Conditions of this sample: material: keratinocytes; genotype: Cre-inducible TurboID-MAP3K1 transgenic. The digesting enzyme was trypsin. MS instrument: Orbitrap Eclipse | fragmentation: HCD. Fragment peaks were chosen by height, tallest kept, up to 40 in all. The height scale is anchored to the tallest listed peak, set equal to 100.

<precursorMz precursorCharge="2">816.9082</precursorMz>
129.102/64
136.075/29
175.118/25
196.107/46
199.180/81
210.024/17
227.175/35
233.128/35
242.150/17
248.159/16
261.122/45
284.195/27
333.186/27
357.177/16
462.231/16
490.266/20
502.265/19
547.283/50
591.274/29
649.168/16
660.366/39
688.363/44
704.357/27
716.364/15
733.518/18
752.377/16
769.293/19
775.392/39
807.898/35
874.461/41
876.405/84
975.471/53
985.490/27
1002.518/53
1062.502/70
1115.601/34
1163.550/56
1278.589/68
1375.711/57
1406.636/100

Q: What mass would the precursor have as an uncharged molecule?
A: In daltons, 1631.802, from (m/z − 1.00728) × 2.

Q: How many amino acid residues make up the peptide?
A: Number of residues: 15.

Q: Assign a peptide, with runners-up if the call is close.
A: ILGADTSVD(+57.02)LEETGR
Conf.: fairly high

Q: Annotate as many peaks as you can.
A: y1 (175.118); a2 (199.180); b2 (227.175); internal-LGA (242.150); b3 (284.195); y3 (333.186); internal-LGAD (357.177); y4 (462.231); y5 (591.274); y6 (704.357); parent-18^2 (807.898); y7 (876.405); y8 (975.471); y9 (1062.502); y10 (1163.550); y11 (1278.589); y13 (1406.636)

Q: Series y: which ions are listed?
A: y1, y3, y4, y5, y6, y7, y8, y9, y10, y11 and y13.

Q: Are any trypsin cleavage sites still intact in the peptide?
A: Missed cleavages: none.

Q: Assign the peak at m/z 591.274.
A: The ion at m/z 591.274 is y5, corresponding to the last 5 residues (EETGR), charge 1+.

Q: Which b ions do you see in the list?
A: b2 and b3.